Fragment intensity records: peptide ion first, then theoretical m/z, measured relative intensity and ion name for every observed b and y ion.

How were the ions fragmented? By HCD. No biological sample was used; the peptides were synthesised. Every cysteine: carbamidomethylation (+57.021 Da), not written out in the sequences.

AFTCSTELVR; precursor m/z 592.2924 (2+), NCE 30
175.119 160 y1
219.113 410 b2
274.187 80 y2
320.160 120 b3
387.271 110 y3
432.716 160 y7++
483.240 160 y8++
516.314 120 y4
617.362 280 y5
704.394 939 y6
864.424 729 y7
965.472 999 y8

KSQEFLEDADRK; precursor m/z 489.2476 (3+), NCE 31
147.113 35 y1
152.111 163 y2++
216.134 35 b2
237.121 12 b4++
245.143 186 y4++
302.656 197 y5++
303.214 221 y2
310.656 35 b5++
344.193 58 b3
367.177 128 y6++
418.241 163 y3
423.719 105 y7++
473.235 407 b4
497.254 46 y8++
561.775 46 y9++
604.305 999 y5
620.304 859 b5
625.804 58 y10++
660.315 58 b11++
669.320 453 y11++
733.348 987 y6
846.432 163 y7
862.430 58 b7
977.457 58 b8
993.500 58 y8
1122.543 46 y9
1163.521 35 b10

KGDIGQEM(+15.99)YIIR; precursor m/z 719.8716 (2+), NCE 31
175.119 666 y1
186.124 166 b2
288.203 250 y2
301.151 916 b3
401.287 166 y3
414.235 500 b4
564.350 250 y4
599.315 166 b6
728.357 166 b7
840.428 333 y6
968.487 166 y7
1025.508 999 y8
1038.456 83 b9
1138.593 333 y9
1151.540 83 b10
1253.620 166 y10
1264.624 83 b11
1310.641 500 y11

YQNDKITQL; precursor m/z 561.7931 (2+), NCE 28
132.102 200 y1
260.160 220 y2
292.129 979 b2
361.208 150 y3
381.693 10 b6++
406.172 70 b3
432.217 120 b7++
480.261 110 y8++
496.246 170 b8++
521.199 110 b4
602.387 90 y5
649.294 120 b5
717.414 140 y6
762.378 270 b6
831.457 999 y7
863.426 310 b7
959.516 80 y8
991.484 130 b8

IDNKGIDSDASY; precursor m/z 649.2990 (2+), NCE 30
182.081 989 y1
229.118 170 b2
269.113 999 y2
340.150 30 y3
343.161 50 b3
471.256 50 b4
479.727 290 b9++
515.246 90 b10++
528.278 140 b5
558.762 40 b11++
641.362 190 b6
756.389 150 b7
843.421 90 b8
958.448 230 b9
1029.485 200 b10
1069.480 60 y10
1116.517 80 b11
1184.507 80 y11

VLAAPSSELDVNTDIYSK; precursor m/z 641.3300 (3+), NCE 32
147.113 270 y1
199.108 80 y3++
213.160 999 b2
234.145 190 y2
284.197 799 b3
355.234 300 b4
397.208 310 y3
470.243 50 y8++
510.292 270 y4
625.319 220 y5
726.367 370 y6
755.393 370 b8
784.378 559 y14++
819.896 100 y15++
840.410 909 y7
868.477 70 b9
939.478 330 y8
983.504 210 b10
1054.505 649 y9
1167.589 180 y10
1383.664 150 y12
1470.696 100 y13